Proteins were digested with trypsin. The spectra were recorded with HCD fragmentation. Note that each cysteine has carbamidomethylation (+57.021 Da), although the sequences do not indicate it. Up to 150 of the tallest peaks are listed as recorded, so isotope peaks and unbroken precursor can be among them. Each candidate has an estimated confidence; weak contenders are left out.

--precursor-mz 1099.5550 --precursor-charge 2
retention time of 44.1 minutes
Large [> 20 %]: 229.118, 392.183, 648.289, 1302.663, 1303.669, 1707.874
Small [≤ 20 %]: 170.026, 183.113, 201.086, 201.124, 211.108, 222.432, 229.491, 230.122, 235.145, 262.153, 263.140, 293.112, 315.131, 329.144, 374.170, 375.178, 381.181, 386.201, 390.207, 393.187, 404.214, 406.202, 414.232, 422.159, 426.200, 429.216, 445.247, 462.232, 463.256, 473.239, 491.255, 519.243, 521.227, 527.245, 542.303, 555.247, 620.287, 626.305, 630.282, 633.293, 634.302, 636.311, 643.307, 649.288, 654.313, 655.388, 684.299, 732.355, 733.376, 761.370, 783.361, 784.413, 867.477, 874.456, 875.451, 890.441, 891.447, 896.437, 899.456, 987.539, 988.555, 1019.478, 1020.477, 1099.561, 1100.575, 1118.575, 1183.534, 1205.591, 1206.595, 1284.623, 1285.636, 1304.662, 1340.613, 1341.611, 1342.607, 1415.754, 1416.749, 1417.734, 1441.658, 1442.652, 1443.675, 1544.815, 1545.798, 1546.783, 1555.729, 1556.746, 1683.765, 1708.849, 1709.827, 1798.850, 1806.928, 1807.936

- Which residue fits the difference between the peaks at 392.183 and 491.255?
  Gap: 99.072 | Match: valine (V) | Residue mass: 99.068

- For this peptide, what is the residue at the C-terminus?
  The residue is lysine (K).

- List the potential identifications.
  #1 EVYVYELPSMLLIEDQEK - confident

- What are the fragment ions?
  201.124 is a2; 211.108 is b2-H2O; 229.118 is b2; 230.122 is b2 iso1; 235.145 is internal VY-CO; 263.140 is internal VY; 293.112 is internal YE; 374.170 is b3-H2O; 386.201 is y3-H2O; 392.183 is b3; 393.187 is b3 iso1; 404.214 is y3; 406.202 is internal YEL; 429.216 is internal LPSM; 445.247 is internal SMLL; 463.256 is a4; 473.239 is b4-H2O; 491.255 is b4; 519.243 is y4; 542.303 is internal PSMLL; 555.247 is internal YVYE; 630.282 is y5-H2O; 636.311 is b5-H2O; 648.289 is y5; 649.288 is y5 iso1; 654.313 is b5; 655.388 is internal PSMLLI; 761.370 is y6; 783.361 is b6; 874.456 is y7; 896.437 is b7; 987.539 is y8; 1099.561 is precursor++; 1118.575 is y9; 1205.591 is y10; 1206.595 is y10 iso1; 1302.663 is y11; 1303.669 is y11 iso1; 1304.662 is y11 iso2; 1415.754 is y12; 1416.749 is y12 iso1; 1544.815 is y13; 1707.874 is y14; 1806.928 is y15; 1807.936 is y15 iso1